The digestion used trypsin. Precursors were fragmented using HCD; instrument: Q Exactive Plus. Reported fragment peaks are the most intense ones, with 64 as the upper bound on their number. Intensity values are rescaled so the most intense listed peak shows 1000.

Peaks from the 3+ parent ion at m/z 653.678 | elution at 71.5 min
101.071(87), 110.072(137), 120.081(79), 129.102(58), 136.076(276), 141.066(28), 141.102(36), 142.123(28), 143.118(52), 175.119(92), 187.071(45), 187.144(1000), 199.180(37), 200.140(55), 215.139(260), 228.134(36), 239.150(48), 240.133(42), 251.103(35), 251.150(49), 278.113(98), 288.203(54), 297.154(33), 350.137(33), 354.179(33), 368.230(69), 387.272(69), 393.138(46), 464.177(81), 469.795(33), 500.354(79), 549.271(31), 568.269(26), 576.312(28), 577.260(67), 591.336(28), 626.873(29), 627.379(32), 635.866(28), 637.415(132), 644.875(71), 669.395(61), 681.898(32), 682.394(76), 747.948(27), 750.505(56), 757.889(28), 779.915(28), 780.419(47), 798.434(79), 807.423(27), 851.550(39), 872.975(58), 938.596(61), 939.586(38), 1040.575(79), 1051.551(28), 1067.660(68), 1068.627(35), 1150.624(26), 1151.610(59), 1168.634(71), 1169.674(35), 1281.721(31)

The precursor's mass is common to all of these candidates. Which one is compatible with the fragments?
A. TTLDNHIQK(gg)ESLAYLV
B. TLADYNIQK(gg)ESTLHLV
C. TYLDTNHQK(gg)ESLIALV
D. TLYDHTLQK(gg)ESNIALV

Candidate B.

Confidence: 99%
Ion assignments: 101.071 -> immonium Q; 110.072 -> immonium H; 136.076 -> immonium Y; 187.071 -> int AD; 187.144 -> a_2; 200.140 -> int NI-CO; 215.139 -> b_2; 228.134 -> int NI; 251.150 -> int LH; 278.113 -> int YN; 350.137 -> int ADY; 368.230 -> y_3; 393.138 -> int DYN; 464.177 -> int ADYN; 576.312 -> y_9-NH3++; 669.395 -> y_6; 779.915 -> y_12++; 780.419 -> y_7-H2O; 798.434 -> y_7; 1040.575 -> y_8; 1150.624 -> y_9-H2O; 1151.610 -> y_9-NH3; 1168.634 -> y_9; 1281.721 -> y_10